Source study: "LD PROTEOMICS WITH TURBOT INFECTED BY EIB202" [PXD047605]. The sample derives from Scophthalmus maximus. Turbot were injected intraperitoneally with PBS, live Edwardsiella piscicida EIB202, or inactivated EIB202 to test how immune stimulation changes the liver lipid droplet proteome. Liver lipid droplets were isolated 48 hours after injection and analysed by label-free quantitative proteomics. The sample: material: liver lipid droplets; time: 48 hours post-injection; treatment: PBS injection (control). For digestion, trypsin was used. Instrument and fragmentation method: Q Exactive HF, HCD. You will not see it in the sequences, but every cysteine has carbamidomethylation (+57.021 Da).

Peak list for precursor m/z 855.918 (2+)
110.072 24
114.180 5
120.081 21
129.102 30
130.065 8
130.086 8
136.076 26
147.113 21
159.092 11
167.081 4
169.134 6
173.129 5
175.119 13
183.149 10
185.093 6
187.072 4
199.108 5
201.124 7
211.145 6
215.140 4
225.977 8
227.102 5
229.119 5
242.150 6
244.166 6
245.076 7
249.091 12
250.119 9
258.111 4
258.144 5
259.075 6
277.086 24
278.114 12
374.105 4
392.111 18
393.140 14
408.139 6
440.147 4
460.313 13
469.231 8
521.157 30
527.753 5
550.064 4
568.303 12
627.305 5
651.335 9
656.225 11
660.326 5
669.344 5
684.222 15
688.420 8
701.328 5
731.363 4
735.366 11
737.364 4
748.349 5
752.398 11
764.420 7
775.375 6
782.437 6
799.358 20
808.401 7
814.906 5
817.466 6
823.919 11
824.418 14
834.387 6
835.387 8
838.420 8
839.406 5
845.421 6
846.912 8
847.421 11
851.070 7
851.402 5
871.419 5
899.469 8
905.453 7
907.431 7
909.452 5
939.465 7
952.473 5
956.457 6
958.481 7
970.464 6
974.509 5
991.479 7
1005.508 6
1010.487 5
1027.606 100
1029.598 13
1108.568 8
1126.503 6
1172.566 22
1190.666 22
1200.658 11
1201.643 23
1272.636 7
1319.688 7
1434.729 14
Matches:
- M(+15.99)EDEYPIEEVTLVK, probability 90%
Chemical formula: C75H119N15O28S
Monoisotopic mass: 1709.8070 Da
Matched intensity: 41%
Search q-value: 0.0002
Matched peaks:
* 1027.606 = y9+
* 521.157 = b4+
* 129.102 = y1-H2O+
* 136.076 = immonium Y
* 277.086 = b2+
* 1190.666 = y10+
* 147.113 = y1+
* 392.111 = b3+
* 684.222 = b5+
* 1434.729 = y12+
* 460.313 = y4+
* 249.091 = a2+
* 656.225 = a5+
* 847.421 = p-H2O++ M+1
* 469.231 = int. PIEE
* 846.912 = p-H2O++
* 688.420 = y6+
* 130.086 = y1-NH3+
* 1319.688 = y11+
* 817.466 = y7+
* 259.075 = b2-H2O+
* 408.139 = int. DEY
* 669.344 = int. PIEEVT
* 374.105 = b3-H2O+